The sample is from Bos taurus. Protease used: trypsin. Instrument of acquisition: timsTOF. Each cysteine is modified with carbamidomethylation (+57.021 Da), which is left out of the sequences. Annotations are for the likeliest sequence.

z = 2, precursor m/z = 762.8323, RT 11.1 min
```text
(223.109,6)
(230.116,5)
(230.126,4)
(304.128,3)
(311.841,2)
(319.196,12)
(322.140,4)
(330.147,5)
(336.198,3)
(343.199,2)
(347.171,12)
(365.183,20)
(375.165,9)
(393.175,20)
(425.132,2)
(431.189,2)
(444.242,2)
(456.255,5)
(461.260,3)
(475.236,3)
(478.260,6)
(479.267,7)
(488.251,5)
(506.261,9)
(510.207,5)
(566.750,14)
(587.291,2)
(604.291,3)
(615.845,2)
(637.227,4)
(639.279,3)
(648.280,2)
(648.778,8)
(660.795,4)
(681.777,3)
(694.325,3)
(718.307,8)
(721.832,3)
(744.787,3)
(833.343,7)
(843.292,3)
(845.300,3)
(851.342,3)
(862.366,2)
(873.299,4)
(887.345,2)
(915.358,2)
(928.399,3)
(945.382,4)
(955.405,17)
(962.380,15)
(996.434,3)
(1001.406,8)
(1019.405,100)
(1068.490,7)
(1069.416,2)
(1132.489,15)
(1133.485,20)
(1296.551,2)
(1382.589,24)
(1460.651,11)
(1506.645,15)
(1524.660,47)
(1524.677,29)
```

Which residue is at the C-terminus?
Lysine [K].

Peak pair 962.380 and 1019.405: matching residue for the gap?
Taking the difference yields 57.025, in agreement with glycine (G), residue mass 57.021.

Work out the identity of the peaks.
y3+ = 319.20, y4+ = 456.26, y7+ = 833.34, y8+ = 962.38, y9+ = 1019.41, y9++ = 510.21, y10+ = 1132.49, y10++ = 566.75, y11++ = 648.28, y12+ = 1382.59, b4+ = 393.18, b5+ = 506.26, b10+ = 1069.42, y9-CH4SO+ = 955.41, y10-CH4SO+ = 1068.49, y11-H2O++ = 639.28, b4-H2O+ = 375.17, b5-H2O+ = 488.25, a4+ = 365.18, precursor+ = 1524.66, internal ASY-H2O = 304.13, internal ASY = 322.14, y10+ isotope = 1133.49

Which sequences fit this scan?
1. AASYIGEDDM(+15.99)HTAK (99%)

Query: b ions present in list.
b4, b5 and b10.

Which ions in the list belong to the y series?
y3, y4, y7, y8, y9, y10, y11 and y12.